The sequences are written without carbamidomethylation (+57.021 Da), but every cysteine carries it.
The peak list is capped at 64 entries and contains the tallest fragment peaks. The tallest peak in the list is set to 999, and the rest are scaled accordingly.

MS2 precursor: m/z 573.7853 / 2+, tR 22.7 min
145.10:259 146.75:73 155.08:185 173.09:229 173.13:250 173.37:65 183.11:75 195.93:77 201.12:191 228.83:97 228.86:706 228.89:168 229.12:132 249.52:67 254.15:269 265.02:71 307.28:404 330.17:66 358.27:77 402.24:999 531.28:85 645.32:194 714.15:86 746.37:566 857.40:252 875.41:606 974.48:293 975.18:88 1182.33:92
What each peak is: 402.24 (y4), 875.41 (y8), 746.37 (y7), 974.48 (y9), 254.15 (b3-H2O), 145.10 (a2), 857.40 (y8-H2O), 173.13 (internal-TV-CO), 173.09 (b2), 645.32 (y6), 201.12 (internal-TV), 155.08 (b2-H2O), 229.12 (internal-VE), 531.28 (y5), 183.11 (internal-TV-H2O), 330.17 (internal-TVE)
Proposed sequence: ATVETNEPGTK
Match confidence: secure, 99%
Other contenders: none in contention
Modified residues: none
Molecular formula: C47H79N13O20
Cleavages seen: 6 of 10
Order not fixed by the main ion series: A1-T2, P8-K11

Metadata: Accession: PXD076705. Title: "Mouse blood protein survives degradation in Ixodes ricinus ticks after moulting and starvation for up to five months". Sample organism: Ixodes ricinus. Recorded for this sample: material: whole tick protein extract (pooled ticks). Proteolytic enzyme: trypsin. The measurements used Q Exactive HF as the mass spectrometer and HCD for fragmentation.